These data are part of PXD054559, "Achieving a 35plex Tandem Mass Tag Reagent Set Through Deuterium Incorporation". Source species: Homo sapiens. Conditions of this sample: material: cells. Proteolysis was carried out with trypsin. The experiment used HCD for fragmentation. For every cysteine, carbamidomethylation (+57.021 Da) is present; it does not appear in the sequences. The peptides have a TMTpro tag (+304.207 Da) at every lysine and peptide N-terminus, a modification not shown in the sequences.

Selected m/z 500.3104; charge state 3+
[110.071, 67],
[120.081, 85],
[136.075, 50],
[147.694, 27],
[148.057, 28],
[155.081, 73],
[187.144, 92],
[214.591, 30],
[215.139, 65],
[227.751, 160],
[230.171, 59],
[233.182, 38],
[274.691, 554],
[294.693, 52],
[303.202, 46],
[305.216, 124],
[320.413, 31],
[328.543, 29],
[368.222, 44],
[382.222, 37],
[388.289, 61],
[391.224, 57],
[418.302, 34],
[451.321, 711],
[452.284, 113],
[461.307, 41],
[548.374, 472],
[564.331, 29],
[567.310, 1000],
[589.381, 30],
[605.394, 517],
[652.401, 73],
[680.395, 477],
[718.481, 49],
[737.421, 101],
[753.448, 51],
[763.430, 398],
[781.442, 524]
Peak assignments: 451.321 y1 +K, 548.374 y2 +P, 274.691 y2^2, 605.394 y3 +G, 303.202 y3^2, 718.481 y4 +I, 452.284 b1 +F, 567.310 b2 +D, 680.395 b3 +I, 781.442 b4 +T, 763.430 b4-H2O, 652.401 a3, 753.448 a4, 155.081 GP internal, 187.144 IT-CO internal, 215.139 IT internal, 120.081 F immonium, 305.216 cleaved tag
Ranking: {"FDITIGPK": "very high, 99%"}
Formula: C58[13C]14H117N11[15N]4O18; Calculated monoisotopic mass: 1497.9052 Da; Mass error: +2.8 ppm; Intensity explained: 84%; Protein: AP-3 complex subunit mu-1 (AP3M1, Q9Y2T2); Species: Homo sapiens